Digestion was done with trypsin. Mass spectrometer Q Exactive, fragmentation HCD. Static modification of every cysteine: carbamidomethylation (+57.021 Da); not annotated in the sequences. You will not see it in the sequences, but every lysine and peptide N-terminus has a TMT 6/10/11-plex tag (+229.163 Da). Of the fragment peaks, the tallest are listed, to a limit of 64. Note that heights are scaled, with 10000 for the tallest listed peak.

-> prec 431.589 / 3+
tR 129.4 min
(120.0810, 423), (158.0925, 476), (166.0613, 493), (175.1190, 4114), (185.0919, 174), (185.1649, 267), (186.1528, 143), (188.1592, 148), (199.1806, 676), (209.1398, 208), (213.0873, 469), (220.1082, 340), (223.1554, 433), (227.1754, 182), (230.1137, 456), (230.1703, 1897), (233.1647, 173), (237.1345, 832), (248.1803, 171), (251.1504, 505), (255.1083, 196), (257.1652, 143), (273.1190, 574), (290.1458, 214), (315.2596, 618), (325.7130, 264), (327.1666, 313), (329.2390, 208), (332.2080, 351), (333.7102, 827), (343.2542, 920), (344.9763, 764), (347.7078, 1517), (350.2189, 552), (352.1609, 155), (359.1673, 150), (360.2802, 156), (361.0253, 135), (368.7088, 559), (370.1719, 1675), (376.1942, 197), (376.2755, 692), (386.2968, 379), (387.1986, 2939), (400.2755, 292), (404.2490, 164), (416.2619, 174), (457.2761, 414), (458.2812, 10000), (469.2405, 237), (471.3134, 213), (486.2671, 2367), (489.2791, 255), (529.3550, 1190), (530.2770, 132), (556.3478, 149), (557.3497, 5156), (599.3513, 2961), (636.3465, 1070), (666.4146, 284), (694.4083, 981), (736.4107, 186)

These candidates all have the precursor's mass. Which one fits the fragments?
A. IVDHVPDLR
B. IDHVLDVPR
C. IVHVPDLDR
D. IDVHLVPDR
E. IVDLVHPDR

Answer: D

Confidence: 99%
Matched peaks: y1-NH3 (158.0925); y1 (175.1190); int PD-CO (185.0919); int VH-CO (209.1398); int PD (213.0873); int HL-CO (223.1554); cleaved tag (230.1703); int VH (237.1345); int HL (251.1504); y2-NH3 (273.1190); y2 (290.1458); a1 (315.2596); b1 (343.2542); b4++ (347.7078); int VHL (350.2189); int DVH (352.1609); y6++ (368.7088); y3-NH3 (370.1719); y3 (387.1986); b5++ (404.2490); b2 (458.2812); y4-NH3 (469.2405); y4 (486.2671); a3 (529.3550); b3 (557.3497); y5 (599.3513); a4 (666.4146); b4 (694.4083); y6 (736.4107)